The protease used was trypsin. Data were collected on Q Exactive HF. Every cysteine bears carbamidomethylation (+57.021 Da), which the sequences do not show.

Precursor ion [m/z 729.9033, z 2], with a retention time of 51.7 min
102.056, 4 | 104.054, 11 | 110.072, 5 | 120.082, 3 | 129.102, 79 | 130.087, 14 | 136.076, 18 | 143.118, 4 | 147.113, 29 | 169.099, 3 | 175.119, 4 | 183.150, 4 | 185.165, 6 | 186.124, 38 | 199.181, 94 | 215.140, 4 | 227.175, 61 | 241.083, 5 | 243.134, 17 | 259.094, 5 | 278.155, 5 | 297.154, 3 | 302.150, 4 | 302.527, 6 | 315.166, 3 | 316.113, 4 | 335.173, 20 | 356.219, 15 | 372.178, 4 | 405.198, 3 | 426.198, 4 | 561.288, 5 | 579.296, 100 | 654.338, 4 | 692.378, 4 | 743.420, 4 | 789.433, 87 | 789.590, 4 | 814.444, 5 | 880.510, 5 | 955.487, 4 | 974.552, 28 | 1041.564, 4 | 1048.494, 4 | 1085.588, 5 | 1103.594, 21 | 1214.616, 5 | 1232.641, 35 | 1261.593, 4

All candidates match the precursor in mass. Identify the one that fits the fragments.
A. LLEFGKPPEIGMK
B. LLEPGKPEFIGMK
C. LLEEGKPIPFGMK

Choose C, LLEEGKPIPFGMK. Matched b and y ions stand at 7 for A, 7 for B and 12 for C.

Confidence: secure, 99%
Annotated peaks: 579.296 y5; 199.181 a2; 789.433 y7; 129.102 y1-H2O; 227.175 b2; 186.124 int GK; 1232.641 y11; 147.113 y1; 974.552 y9; 1103.594 y10; 335.173 y3; 243.134 int LE; 356.219 b3; 130.087 y1-NH3; 104.054 M immonium; 880.510 b8; 1214.616 y11-H2O; 1085.588 y10-H2O; 259.094 int EE; 241.083 int EE-H2O; 278.155 y2; 372.178 int LEE; 102.056 E immonium; 215.140 int LE-CO; 316.113 int EEG; 692.378 y6; 302.150 int PFG; 315.166 int EGK; 297.154 int EGK-H2O; 120.082 F immonium